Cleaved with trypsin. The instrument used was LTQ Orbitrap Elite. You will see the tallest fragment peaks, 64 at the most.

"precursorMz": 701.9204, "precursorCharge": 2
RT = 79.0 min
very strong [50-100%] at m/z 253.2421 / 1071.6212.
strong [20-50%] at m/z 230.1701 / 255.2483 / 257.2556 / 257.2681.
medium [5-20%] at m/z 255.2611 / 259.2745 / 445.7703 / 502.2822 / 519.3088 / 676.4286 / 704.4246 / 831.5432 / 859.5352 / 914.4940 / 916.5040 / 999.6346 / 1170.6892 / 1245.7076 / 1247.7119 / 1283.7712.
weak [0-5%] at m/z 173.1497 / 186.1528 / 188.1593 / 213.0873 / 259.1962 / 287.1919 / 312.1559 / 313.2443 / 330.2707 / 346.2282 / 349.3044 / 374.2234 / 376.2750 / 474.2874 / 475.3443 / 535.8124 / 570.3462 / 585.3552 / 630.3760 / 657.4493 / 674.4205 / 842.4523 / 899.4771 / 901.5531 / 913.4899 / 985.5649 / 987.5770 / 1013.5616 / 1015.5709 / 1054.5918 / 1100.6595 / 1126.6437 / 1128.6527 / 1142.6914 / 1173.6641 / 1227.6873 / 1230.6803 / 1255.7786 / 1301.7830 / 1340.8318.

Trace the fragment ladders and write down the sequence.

The precursor, m/z 701.9204 with charge state 2+, has neutral mass 1401.826 Da.

Series: b; read from: N-terminus; start: a proton (1.007):
b1 287.1919: +286.1846 = G with the terminal +229.16
b2 374.2234: +87.0315 = S
b3 502.2822: +128.0588 = Q
b4 859.5352: +357.2530 = K(+229.16)
b6 1071.6212: +212.0860 = a gap that may be D + P (this step gives no order)
b7 1170.6892: +99.0680 = V
b8 1283.7712: +113.0820 = L/I
Interval from the last b ion to the full peptide (MH+ less H2O): 101.05 = T

What the steps support is (tmt)-GSQK(tmt)[gap 212.0860]VLT; they leave the rest open. L is written for L/I.

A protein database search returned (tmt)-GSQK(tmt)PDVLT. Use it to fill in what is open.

212.0860 Da is PD, whose residues add up to 212.080.
Whole peptide: calculated 1401.823 Da, measured 1401.826.

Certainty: almost certain
Peak assignments:
mz,ion
1071.6212,b6
230.1701,intact tag
1170.6892,b7
831.5432,a4
859.5352,b4
502.2822,b3
1283.7712,b8
1142.6914,a7
1255.7786,a8
474.2874,a3
312.1559,int. PDV
374.2234,b2
346.2282,a2
287.1919,b1
259.1962,a1
570.3462,int. K(tmt)PD
1054.5918,b6-NH3
901.5531,y6